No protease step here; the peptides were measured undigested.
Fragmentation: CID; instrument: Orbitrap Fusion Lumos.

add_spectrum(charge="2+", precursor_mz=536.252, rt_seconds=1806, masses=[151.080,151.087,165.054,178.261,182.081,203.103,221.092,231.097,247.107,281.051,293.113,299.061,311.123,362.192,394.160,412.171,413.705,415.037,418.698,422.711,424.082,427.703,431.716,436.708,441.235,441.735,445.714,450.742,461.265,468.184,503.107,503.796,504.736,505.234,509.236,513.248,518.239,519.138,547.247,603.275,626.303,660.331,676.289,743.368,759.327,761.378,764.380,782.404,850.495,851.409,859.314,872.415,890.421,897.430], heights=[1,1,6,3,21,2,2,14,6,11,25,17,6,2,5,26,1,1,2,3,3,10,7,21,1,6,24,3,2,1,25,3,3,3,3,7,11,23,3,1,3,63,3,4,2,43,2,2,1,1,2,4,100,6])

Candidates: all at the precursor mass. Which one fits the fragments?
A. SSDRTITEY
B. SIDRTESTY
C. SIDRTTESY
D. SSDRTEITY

Answer A: SSDRTITEY.

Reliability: 99%
What each peak is:
y1 182.081
int. TE-CO 203.103
int. TE 231.097
y2-H2O 293.113
y2 311.123
y3-H2O 394.160
y3 412.171
b8-H2O 2+ 436.708
b8 2+ 445.714
b5 547.247
y5 626.303
b6 660.331
b7-H2O 743.368
b7 761.378
y6 782.404
b8-H2O 872.415
b8 890.421
y7 897.430